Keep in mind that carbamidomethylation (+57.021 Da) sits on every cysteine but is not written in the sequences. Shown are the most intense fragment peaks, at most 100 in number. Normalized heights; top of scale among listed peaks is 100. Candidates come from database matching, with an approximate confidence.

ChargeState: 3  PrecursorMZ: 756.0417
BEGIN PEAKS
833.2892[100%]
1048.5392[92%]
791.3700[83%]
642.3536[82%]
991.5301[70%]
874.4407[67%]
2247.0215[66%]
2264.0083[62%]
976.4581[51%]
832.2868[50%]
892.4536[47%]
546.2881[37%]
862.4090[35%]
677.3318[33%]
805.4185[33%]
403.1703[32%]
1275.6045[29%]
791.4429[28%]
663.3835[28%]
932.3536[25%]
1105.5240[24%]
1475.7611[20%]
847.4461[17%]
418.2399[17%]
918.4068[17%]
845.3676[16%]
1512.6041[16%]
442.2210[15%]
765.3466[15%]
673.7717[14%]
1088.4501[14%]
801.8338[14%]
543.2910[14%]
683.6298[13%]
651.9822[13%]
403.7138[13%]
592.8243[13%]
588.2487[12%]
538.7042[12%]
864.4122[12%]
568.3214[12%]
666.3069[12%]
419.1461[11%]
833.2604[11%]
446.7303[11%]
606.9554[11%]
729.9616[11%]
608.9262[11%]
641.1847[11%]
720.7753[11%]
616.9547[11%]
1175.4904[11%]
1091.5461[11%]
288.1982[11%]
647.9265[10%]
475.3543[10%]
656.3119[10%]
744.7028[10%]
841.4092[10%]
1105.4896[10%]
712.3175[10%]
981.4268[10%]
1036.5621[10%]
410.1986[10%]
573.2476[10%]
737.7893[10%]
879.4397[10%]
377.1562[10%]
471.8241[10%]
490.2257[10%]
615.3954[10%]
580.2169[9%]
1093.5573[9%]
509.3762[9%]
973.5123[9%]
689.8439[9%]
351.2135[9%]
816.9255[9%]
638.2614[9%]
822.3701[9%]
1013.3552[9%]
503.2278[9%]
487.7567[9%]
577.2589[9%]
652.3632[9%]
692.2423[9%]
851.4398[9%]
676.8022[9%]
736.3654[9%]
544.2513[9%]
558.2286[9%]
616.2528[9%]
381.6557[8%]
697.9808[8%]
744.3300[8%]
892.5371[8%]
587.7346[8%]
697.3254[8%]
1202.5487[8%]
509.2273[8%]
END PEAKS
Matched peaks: 288.1982 (y2 +LR); 546.2881 (y4 +EE); 677.3318 (y5 +M); 791.3700 (y6 +N); 862.4090 (y7 +A); 976.4581 (y8 +N); 1105.4896 (y9 +E); 1275.6045 (y11 +GI); 543.2910 (b5); 642.3536 (b6 +V); 805.4185 (b7 +Y); 892.4536 (b8 +S); 446.7303 (b8++); 991.5301 (b9 +V); 1048.5392 (b10 +G); 1475.7611 (b14); 845.3676 (y7-NH3); 1088.4501 (y9-NH3); 544.2513 (y9-H2O++); 874.4407 (b8-H2O); 973.5123 (b9-H2O); 487.7567 (b9-NH3++)
Best candidate: RADVTVYSVGIENANMEELR
Probability correct: 99%
Mods: none | Molecular formula: C95H156N28O34S | Monoisotopic mass: 2265.1059 Da | Error: -1.2 ppm | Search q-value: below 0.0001 | Order taken from the database: R1-T5, L19-R20

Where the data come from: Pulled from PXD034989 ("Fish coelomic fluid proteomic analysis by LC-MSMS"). Peptides were generated by digestion with trypsin. Measurements were performed with timsTOF Pro as the instrument.